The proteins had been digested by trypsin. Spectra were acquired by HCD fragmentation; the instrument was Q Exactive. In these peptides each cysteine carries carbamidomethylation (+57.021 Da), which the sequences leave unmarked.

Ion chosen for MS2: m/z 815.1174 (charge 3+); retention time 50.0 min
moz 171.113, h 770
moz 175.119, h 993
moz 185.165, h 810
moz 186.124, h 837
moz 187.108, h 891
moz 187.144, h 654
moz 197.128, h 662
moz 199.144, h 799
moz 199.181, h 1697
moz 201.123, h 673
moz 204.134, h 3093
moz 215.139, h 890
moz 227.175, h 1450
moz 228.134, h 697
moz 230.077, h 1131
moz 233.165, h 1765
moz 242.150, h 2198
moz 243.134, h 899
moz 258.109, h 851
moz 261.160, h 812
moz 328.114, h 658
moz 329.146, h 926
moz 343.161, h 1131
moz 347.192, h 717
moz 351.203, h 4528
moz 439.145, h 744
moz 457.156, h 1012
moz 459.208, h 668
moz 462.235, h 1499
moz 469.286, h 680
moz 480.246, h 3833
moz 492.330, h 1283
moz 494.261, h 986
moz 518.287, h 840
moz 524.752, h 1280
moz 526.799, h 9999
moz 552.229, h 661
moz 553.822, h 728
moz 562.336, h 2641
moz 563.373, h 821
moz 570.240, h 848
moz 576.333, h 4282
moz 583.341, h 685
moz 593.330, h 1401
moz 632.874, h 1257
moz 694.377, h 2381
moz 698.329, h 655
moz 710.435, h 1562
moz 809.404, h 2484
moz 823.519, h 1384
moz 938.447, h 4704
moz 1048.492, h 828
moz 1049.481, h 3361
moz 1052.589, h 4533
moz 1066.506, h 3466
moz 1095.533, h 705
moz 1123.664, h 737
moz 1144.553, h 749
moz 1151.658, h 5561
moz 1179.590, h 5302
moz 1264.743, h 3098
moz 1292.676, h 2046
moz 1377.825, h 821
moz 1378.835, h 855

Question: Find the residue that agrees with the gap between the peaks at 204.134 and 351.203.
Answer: Observed 147.069, residue mass 147.068, matched to phenylalanine (F).

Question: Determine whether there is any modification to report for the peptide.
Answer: No, nothing to report.

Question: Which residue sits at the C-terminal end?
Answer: K = lysine.

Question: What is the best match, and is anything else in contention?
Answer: KLLHAFINDVILQEDTIEFGK
ID confidence: 99%
Alternatives: none

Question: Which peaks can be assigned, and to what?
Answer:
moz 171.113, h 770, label ?
moz 175.119, h 993, label ?
moz 185.165, h 810, label ?
moz 186.124, h 837, label y2-18
moz 187.108, h 891, label y2-17
moz 187.144, h 654, label int(TI-28)
moz 197.128, h 662, label int(TI-18)
moz 199.144, h 799, label ?
moz 199.181, h 1697, label int(LL-28)
moz 201.123, h 673, label ?
moz 204.134, h 3093, label y2
moz 215.139, h 890, label int(TI)
moz 227.175, h 1450, label int(LL)
moz 228.134, h 697, label int(IN)
moz 230.077, h 1131, label int(ND)
moz 233.165, h 1765, label int(FI-28)
moz 242.150, h 2198, label int(LQ)
moz 243.134, h 899, label int(IE)
moz 258.109, h 851, label int(QE)
moz 261.160, h 812, label int(FI)
moz 328.114, h 658, label ?
moz 329.146, h 926, label int(NDV)
moz 343.161, h 1131, label int(IND)
moz 347.192, h 717, label ?
moz 351.203, h 4528, label y3
moz 439.145, h 744, label ?
moz 457.156, h 1012, label ?
moz 459.208, h 668, label int(EDTI)
moz 462.235, h 1499, label y4-18
moz 469.286, h 680, label b8^2
moz 480.246, h 3833, label y4
moz 492.330, h 1283, label b4
moz 494.261, h 986, label ?
moz 518.287, h 840, label b9-17^2
moz 524.752, h 1280, label y9-18^2
moz 526.799, h 9999, label b9^2
moz 552.229, h 661, label ?
moz 553.822, h 728, label ?
moz 562.336, h 2641, label ?
moz 563.373, h 821, label ?
moz 570.240, h 848, label ?
moz 576.333, h 4282, label b10^2
moz 583.341, h 685, label ?
moz 593.330, h 1401, label y5
moz 632.874, h 1257, label b11^2
moz 694.377, h 2381, label y6
moz 698.329, h 655, label ?
moz 710.435, h 1562, label b6
moz 809.404, h 2484, label y7
moz 823.519, h 1384, label b7
moz 938.447, h 4704, label y8
moz 1048.492, h 828, label y9-18
moz 1049.481, h 3361, label y9-17
moz 1052.589, h 4533, label b9
moz 1066.506, h 3466, label y9
moz 1095.533, h 705, label ?
moz 1123.664, h 737, label a10
moz 1144.553, h 749, label ?
moz 1151.658, h 5561, label b10
moz 1179.590, h 5302, label y10
moz 1264.743, h 3098, label b11
moz 1292.676, h 2046, label y11
moz 1377.825, h 821, label b12
moz 1378.835, h 855, label b12 isotope

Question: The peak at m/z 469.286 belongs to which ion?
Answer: The peak at m/z 469.286 is assigned to b8^2, which represents the first 8 residues (KLLHAFIN), charge 2+.

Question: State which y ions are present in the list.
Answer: y2, y3, y4, y5, y6, y7, y8, y9, y10 and y11.

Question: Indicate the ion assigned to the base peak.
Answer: m/z 526.799 is labelled b9^2, which refers to the first 9 residues (KLLHAFIND), charge 2+.

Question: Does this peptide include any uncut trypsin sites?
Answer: Total missed: 1 (after K1).